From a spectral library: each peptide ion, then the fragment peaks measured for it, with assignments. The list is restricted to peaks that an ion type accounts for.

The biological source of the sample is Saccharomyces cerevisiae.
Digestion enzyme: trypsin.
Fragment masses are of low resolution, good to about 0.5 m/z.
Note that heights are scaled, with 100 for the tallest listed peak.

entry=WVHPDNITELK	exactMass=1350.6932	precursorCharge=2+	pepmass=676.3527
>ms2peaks
[258.20, 9] (a2)
[260.24, 11] (y2)
[389.28, 18] (y3)
[423.25, 67] (b3)
[424.26, 8] (b3 M+1)
[465.29, 8] (y8 2+)
[524.81, 14] (y9-H2O 2+)
[533.82, 100] (y9 2+)
[583.36, 5] (y10 2+)
[617.32, 6] (b5-H2O)
[667.39, 9] (parent-H2O 2+)
[929.53, 58] (y8)
[930.54, 35] (y8 M+1)
[945.50, 10] (b8-H2O)
[1064.55, 5] (a9)
$$$$
Confidence in the match: 98%

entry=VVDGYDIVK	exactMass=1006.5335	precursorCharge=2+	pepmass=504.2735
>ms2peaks
[246.22, 3] (y2)
[314.22, 9] (b3)
[474.33, 9] (y4)
[475.25, 3] (y4 M+1)
[649.33, 2] (b6)
[677.36, 3] (y6-NH3)
[694.42, 32] (y6)
[695.42, 12] (y6 M+1)
[809.44, 100] (y7)
[810.44, 45] (y7 M+1)
[908.51, 24] (y8)
[909.49, 3] (y8 M+1)
$$$$
Confidence in the match: 99%

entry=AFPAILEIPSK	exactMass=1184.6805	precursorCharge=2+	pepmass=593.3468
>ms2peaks
[219.15, 2] (b2)
[331.24, 16] (y3)
[387.24, 3] (b4)
[444.33, 7] (y4)
[445.32, 2] (y4 M+1)
[484.33, 100] (y9 2+)
[500.33, 3] (b5)
[573.37, 3] (y5)
[584.38, 3] (parent-H2O 2+)
[686.44, 13] (y6)
[687.45, 8] (y6 M+1)
[799.53, 14] (y7)
[800.53, 6] (y7 M+1)
[870.57, 13] (y8)
[967.63, 8] (y9)
[968.63, 3] (y9 M+1)
$$$$
Confidence in the match: 99%